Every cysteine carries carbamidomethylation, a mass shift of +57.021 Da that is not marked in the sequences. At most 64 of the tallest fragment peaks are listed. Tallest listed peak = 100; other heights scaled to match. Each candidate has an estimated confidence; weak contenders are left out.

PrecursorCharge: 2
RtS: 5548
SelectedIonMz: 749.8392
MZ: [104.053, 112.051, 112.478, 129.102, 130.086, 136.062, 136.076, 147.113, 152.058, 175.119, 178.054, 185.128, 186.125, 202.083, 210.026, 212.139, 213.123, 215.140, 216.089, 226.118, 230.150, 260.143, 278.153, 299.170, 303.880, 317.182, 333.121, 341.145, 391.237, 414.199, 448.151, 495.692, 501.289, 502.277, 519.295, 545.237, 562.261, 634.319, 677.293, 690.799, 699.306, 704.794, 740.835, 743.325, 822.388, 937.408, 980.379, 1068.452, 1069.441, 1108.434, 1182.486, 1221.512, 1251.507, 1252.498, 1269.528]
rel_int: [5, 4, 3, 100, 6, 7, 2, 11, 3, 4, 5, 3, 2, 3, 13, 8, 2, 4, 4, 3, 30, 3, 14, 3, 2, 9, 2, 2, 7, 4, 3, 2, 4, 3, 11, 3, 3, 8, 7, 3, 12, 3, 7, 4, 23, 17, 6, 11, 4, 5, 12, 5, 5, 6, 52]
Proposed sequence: TKSNMDGMDQLMK - 99%
Elemental formula: C59H103N17O22S3
Theoretical neutral mass: 1497.6626 Da
Source protein: Phosphopentomutase (deoB, P63925)
Location: 256-268
Organism: Staphylococcus aureus
Precursor neutral mass: 1497.664 Da
Residues the ladder does not order: G7-M8
Annotation: imm(M) at 104.053, y1-H2O at 129.102, y1-NH3 at 130.086, y1 at 147.113, internal SN at 202.083, b2-H2O at 212.139, b2-NH3 at 213.123, b2 at 230.150, y2-H2O at 260.143, y2 at 278.153, b3-H2O at 299.170, b3 at 317.182, internal SNM at 333.121, y3 at 391.237, b4-NH3 at 414.199, internal SNMD at 448.151, y4-NH3 at 502.277, y4 at 519.295, b5-NH3 at 545.237, b5 at 562.261, y5 at 634.319, b6 at 677.293, y12-NH3++ at 690.799, y12++ at 699.306, parent-H2O++ at 740.835, y7 at 822.388, y8 at 937.408, b9 at 980.379, y9 at 1068.452, b10 at 1108.434, y10 at 1182.486, b11 at 1221.512, y11-H2O at 1251.507, y11-NH3 at 1252.498, y11 at 1269.528

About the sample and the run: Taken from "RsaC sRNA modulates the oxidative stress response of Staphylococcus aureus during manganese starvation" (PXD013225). organism=Staphylococcus aureus. Cytoplasmic protein extracts from cells grown 6 h, trypsin digestion, label-free spectral count nanoLC-MS/MS (TripleTOF 5600 or Q Exactive), in triplicate. Sample details: material: cytoplasmic proteins; method: label-free nanoLC-MS/MS. The sample was digested using trypsin.